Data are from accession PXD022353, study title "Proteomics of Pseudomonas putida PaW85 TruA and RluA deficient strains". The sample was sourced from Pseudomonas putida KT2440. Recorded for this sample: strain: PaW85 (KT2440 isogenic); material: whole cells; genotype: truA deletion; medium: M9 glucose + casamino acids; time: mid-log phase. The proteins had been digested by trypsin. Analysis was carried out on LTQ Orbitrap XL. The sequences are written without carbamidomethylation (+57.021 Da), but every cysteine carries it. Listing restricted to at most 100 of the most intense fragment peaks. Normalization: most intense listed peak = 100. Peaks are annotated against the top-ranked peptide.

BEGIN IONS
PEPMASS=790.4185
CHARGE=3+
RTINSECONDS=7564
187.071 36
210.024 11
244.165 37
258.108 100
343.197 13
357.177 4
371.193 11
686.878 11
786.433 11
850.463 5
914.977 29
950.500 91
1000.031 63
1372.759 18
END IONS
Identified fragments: 244.165 is y2 +PK; 1372.759 is y12; 686.878 is y12^2; 786.433 is y14^2 +AQ; 850.463 is y15^2 +Q; 914.977 is y16^2 +E; 950.500 is y17^2 +A; 1000.031 is y18^2 +V; 187.071 is b2 +GE; 258.108 is b3 +A; 371.193 is b4 +I; 343.197 is a4
ID: GEAIVAEQAQPVYLRDNVATPK (probable, 90%)
Calculated mass: 2368.2387 Da
Mass error: -2.1 ppm
Explained intensity: 97%
Backbone bonds with an ion: 9 of 21
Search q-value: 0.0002
Source protein: tRNA threonylcarbamoyladenosine biosynthesis protein TsaB (tsaB, Q88MR3)
Residues: 201-222
Taxon: Pseudomonas putida
Precursor neutral mass: 2368.234 Da
Residues the ladder does not order: G1-E2, A9-Q10, P11-T20, P21-K22